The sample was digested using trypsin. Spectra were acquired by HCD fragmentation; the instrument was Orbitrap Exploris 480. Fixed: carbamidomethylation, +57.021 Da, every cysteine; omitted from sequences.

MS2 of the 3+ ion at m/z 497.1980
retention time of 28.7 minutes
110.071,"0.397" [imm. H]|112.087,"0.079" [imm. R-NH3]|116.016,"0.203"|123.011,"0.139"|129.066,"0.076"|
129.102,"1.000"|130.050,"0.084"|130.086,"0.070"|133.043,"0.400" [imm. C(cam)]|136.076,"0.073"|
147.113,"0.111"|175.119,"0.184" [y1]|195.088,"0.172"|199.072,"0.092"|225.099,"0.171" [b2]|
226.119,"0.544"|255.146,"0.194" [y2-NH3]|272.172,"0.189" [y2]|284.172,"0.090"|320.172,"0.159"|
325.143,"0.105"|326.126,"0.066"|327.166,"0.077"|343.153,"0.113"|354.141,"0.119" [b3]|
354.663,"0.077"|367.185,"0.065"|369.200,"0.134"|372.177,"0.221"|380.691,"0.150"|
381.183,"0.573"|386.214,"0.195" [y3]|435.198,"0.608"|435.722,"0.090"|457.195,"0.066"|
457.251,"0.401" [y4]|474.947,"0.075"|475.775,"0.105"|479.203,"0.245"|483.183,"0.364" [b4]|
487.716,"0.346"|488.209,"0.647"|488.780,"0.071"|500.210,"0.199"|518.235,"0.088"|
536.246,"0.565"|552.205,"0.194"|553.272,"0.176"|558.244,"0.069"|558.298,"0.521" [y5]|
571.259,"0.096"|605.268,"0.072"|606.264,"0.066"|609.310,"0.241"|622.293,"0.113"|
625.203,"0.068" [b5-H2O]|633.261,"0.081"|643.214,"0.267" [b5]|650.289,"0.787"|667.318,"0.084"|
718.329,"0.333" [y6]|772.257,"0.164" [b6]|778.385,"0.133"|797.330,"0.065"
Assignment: HSEECECTANPR (confidence 0.99)
Modifications: only the fixed ones; Chemical formula: C56H88N20O24S2; Theoretical neutral mass: 1488.5722 Da; Matched intensity: 29%; Backbone bonds with an ion: 10 of 11; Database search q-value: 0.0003; Precursor neutral mass: 1488.572 Da; Residues whose order the peaks leave open: H1-S2